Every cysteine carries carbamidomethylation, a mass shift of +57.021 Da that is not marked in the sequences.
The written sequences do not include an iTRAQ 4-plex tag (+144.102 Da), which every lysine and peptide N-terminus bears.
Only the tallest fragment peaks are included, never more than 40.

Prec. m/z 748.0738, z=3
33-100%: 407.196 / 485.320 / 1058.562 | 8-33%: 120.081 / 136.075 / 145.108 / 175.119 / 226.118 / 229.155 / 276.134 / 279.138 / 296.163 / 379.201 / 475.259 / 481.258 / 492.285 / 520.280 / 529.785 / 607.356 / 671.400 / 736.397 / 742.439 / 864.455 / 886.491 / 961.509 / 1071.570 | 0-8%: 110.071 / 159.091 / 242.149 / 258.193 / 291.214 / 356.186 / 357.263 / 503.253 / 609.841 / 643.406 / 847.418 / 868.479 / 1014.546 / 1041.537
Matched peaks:
120.081 F immonium
136.075 Y immonium
145.108 tag ion
175.119 y1
258.193 b1
609.841 y9(2+)
847.418 y7
Plausible peptides:
1. LLLFDYDKVELANMNR - 0.75

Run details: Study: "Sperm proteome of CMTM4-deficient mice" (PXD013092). The sample was sourced from Mus musculus. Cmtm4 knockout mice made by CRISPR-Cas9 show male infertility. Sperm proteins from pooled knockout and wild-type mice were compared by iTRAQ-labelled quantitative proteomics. Recorded for this sample: material: sperm; itraq mix: Cmtm4 knockout and wild type. For digestion, trypsin was used. The instrument in this experiment was Q Exactive.